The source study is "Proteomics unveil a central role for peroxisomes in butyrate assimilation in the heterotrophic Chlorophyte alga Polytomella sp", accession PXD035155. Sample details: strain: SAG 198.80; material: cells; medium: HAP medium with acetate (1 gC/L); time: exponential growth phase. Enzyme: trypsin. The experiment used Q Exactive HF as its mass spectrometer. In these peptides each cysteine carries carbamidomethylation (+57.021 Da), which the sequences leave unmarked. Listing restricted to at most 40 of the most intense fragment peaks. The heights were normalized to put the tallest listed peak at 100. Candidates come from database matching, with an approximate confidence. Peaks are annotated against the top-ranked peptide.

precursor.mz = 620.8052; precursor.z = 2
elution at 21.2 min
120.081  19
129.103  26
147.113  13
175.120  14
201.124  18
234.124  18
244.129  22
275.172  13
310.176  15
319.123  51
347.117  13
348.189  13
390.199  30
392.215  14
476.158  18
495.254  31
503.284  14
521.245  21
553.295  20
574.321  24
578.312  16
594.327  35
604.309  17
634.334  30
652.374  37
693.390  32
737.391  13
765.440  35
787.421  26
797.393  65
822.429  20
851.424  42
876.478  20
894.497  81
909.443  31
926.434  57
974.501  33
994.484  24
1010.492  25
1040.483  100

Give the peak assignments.
m/z 147.113: y1 +K
m/z 310.176: y2 +Y
m/z 553.295: y4 +DK
m/z 652.374: y5 +V
m/z 765.440: y6 +I
m/z 894.497: y7 +E
m/z 347.117: b2 +CW
m/z 476.158: b3 +E
m/z 129.103: y1-H2O
m/z 876.478: y7-H2O
m/z 319.123: a2

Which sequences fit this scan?
CWEIVDKYK (near certain)

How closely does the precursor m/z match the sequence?
From the calculated m/z, 620.8052, an error of 0.0 ppm follows.

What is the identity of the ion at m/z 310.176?
The ion y2 gives the peak at m/z 310.176; it corresponds to the last 2 residues (YK), charge 1+.

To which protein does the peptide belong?
acetate--CoA ligase (PPAR00522_LOCUS4454, A0A7S0USI9, Polytomella parva), residues 370 to 378; number of other genes with the same peptide: 2.

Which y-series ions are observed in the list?
y1, y2, y4, y5, y6 and y7.